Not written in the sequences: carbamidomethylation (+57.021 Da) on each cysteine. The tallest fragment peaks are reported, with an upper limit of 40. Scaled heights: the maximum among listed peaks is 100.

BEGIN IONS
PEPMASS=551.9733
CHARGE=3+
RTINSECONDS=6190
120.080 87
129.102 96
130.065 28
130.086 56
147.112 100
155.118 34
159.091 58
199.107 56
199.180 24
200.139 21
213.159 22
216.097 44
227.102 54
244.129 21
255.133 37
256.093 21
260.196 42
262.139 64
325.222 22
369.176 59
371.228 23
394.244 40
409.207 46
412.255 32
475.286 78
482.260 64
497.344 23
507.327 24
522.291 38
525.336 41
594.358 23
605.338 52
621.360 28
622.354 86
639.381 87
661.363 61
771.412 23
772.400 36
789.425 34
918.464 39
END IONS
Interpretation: (+26)-KGISLNPEQWSQLK
ID confidence: 90%
Monoisotopic mass: 1652.8886 Da
Explained intensity: 65%
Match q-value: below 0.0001
Protein: Activated RNA polymerase II transcriptional coactivator p15 (SUB1, P53999)
Position in protein: 101-114
Observed mass: 1652.898 Da
Ions assigned:
147.112	y1 +K
260.196	y2 +L
475.286	y4 +SQ
661.363	y5 +W
789.425	y6 +Q
918.464	y7 +E
155.118	b1 +(+26)-K
325.222	b3 +GI
412.255	b4 +S
525.336	b5 +L
639.381	b6 +N
129.102	y1-H2O
130.086	y1-NH3
371.228	y3-NH3
771.412	y6-H2O
772.400	y6-NH3
394.244	b4-H2O
507.327	b5-H2O
622.354	b6-NH3
497.344	a5
199.107	internal PE-CO
216.097	internal SQ
227.102	internal PE
159.091	Imm-W

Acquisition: This sample is of Homo sapiens origin. Recorded for this sample: strain: OCI-AML5; material: cells. Proteolytic enzyme: trypsin. How were the spectra acquired? On Q Exactive HF, using HCD.